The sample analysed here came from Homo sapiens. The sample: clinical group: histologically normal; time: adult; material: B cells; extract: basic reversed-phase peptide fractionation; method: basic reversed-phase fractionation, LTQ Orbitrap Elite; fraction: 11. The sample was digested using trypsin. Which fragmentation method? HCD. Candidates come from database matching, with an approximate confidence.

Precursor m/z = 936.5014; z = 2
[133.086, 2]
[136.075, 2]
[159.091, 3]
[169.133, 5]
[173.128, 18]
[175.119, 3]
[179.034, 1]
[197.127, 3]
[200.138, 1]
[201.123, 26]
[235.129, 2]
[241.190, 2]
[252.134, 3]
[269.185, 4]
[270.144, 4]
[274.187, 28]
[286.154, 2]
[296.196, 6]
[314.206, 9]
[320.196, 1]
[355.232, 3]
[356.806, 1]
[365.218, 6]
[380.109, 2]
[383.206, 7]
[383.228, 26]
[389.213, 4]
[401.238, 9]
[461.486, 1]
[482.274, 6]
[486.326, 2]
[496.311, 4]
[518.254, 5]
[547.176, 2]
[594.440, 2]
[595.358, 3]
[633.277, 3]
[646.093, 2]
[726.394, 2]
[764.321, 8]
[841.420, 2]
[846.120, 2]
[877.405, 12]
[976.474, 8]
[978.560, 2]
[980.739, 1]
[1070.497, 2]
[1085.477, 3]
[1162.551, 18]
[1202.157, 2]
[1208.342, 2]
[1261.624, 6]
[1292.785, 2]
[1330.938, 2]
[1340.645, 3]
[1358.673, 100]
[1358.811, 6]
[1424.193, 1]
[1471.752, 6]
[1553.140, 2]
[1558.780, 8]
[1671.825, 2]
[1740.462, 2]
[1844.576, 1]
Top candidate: SLLSLPVWVLMDEDVR (firm, 99%)
PTMs: none; Molecular formula: C85H138N20O25S; Calculated mass: 1870.9863 Da; Precursor error: +1.1 ppm; Explained intensity: 81%; Bonds covered: 14 of 15; Observed mass: 1870.988 Da; Order not shown by the fragments: S1-L2
Fragment matches: 175.12: y_1, 274.19: y_2, 389.21: y_3, 518.25: y_4, 633.28: y_5, 764.32: y_6, 877.41: y_7, 976.47: y_8, 1162.55: y_9, 1261.62: y_10, 1358.67: y_11, 1471.75: y_12, 1558.78: y_13, 201.12: b_2, 314.21: b_3, 401.24: b_4, 296.20: b_3-H2O, 383.23: b_4-H2O, 496.31: b_5-H2O, 173.13: a_2, 169.13: internal PV-CO, 197.13: internal PV, 286.15: internal VW, 383.21: internal PVW, 482.27: internal PVWV, 595.36: internal PVWVL, 726.39: internal PVWVLM, 159.09: imm(W)